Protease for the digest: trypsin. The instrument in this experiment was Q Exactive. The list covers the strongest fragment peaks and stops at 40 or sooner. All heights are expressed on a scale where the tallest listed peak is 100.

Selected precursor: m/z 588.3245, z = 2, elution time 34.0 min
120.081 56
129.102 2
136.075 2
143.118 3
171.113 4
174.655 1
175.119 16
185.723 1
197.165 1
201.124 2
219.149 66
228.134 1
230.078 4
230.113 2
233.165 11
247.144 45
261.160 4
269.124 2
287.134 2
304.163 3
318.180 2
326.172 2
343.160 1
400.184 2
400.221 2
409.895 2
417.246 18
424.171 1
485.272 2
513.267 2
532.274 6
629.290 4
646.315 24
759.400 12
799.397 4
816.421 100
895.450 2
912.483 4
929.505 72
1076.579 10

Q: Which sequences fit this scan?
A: VFIGINDLER (99%)

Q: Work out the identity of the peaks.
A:
816.421  y7
929.505  y8
219.149  a2
120.081  Imm-F
247.144  b2
646.315  y5
417.246  b4
175.119  y1
759.400  b7
233.165  int. FI-CO
1076.579  y9
532.274  y4
799.397  y7-NH3
629.290  y5-NH3
171.113  int. IG
261.160  int. FI
912.483  y8-NH3
230.078  int. ND
143.118  int. IG-CO
304.163  y2
318.180  int. FIG
400.184  int. GIND
287.134  y2-NH3
400.221  y3-NH3
343.160  int. IND
228.134  int. IN

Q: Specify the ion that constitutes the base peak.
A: It is y7 at m/z 816.421: the last 7 residues (GINDLER), charge 1+.

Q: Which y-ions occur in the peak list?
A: y1, y2, y4, y5, y7, y8 and y9.